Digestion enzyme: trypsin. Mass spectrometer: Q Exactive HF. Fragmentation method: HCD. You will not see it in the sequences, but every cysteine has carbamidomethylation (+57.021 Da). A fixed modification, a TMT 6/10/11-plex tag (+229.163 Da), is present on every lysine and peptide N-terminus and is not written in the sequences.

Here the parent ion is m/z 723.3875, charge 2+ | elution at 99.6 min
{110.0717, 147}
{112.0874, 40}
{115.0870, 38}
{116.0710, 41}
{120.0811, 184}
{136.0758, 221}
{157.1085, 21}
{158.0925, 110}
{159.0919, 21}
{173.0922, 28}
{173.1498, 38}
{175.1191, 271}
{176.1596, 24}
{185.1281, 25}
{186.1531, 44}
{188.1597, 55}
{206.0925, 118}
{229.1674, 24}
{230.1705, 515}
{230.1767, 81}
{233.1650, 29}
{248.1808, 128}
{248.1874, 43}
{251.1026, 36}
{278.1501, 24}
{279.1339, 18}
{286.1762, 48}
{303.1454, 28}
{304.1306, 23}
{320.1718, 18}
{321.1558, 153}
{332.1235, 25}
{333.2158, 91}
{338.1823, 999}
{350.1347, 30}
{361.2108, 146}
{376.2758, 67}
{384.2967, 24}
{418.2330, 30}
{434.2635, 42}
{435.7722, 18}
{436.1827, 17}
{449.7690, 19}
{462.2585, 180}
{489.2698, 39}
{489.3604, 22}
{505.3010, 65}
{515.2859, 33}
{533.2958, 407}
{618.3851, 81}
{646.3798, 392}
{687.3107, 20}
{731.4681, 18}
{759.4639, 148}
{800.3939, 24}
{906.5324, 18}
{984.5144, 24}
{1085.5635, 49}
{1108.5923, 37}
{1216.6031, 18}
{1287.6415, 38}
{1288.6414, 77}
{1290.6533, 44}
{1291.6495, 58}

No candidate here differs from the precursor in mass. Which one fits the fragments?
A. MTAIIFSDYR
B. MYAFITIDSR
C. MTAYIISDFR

Option: A; peptide: MTAIIFSDYR. b and y ions matched: 13 for A, 3 for B and 6 for C.

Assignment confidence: 0.99
Fragment ions:
m/z 175.1191: y1
m/z 338.1823: y2
m/z 687.3107: y5
m/z 800.3939: y6
m/z 984.5144: y8
m/z 1085.5635: y9
m/z 361.2108: b1
m/z 462.2585: b2
m/z 533.2958: b3
m/z 646.3798: b4
m/z 759.4639: b5
m/z 906.5324: b6
m/z 1108.5923: b8
m/z 157.1085: y1-H2O
m/z 158.0925: y1-NH3
m/z 320.1718: y2-H2O
m/z 321.1558: y2-NH3
m/z 436.1827: y3-NH3
m/z 515.2859: b3-H2O
m/z 333.2158: a1
m/z 434.2635: a2
m/z 505.3010: a3
m/z 618.3851: a4
m/z 731.4681: a5
m/z 173.0922: internal TA
m/z 185.1281: internal AI
m/z 286.1762: internal TAI
m/z 332.1235: internal FSD-H2O
m/z 350.1347: internal FSD
m/z 112.0874: Imm-R-NH3
m/z 120.0811: Imm-F
m/z 136.0758: Imm-Y
m/z 230.1705: intact tag